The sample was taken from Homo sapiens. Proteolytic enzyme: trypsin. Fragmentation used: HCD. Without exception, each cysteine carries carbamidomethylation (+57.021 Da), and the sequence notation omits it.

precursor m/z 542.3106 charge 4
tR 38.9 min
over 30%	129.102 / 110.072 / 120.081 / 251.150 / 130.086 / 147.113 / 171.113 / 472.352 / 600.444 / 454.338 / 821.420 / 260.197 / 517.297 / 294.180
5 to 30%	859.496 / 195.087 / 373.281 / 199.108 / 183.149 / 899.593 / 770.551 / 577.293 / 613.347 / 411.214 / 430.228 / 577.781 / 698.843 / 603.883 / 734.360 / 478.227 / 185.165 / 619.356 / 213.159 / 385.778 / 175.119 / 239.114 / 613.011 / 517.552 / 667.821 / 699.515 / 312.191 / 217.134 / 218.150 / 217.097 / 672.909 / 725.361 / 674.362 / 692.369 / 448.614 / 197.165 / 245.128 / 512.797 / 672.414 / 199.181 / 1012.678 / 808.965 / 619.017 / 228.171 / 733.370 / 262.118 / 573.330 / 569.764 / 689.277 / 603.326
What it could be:
* TPLHTAAMHGHLEAVKVLLK (almost certain, 99%)
Chemical formula: C98H164N28O25S | Precursor error: -0.5 ppm | Intensity explained: 70% | Cleavages seen: 16 of 19 | Source protein: Ankyrin repeat domain-containing protein 16 (ANKRD16, Q6P6B7) | Residues: 173-192 | Precursor neutral mass: 2165.213 Da
Assignments: {"110.072": "H immonium", "129.102": "y1-H2O", "130.086": "y1-NH3", "147.113": "y1", "171.113": "a2", "185.165": "int(VL-CO)", "195.087": "int(HG)", "199.108": "b2", "213.159": "int(VL)", "228.171": "int(VK)", "239.114": "int(HT)", "251.150": "int(LH)", "260.197": "y2", "294.180": "b3-H2O", "312.191": "b3", "373.281": "y3", "385.778": "y7(2+)", "448.614": "y12(3+)", "454.338": "y4-H2O", "472.352": "y4", "573.330": "y16(3+)", "577.781": "b11(2+)", "600.444": "y5", "603.326": "b6-H2O", "603.883": "y11(2+)", "619.017": "y17(3+)", "619.356": "y17(3+)+i", "672.414": "y12(2+)", "674.362": "b7-H2O", "692.369": "b7", "698.843": "b13(2+)", "699.515": "y6", "725.361": "b14-H2O(2+)", "734.360": "b14(2+)", "770.551": "y7", "808.965": "y15(2+)", "859.496": "y16(2+)", "899.593": "y8", "1012.678": "y9"}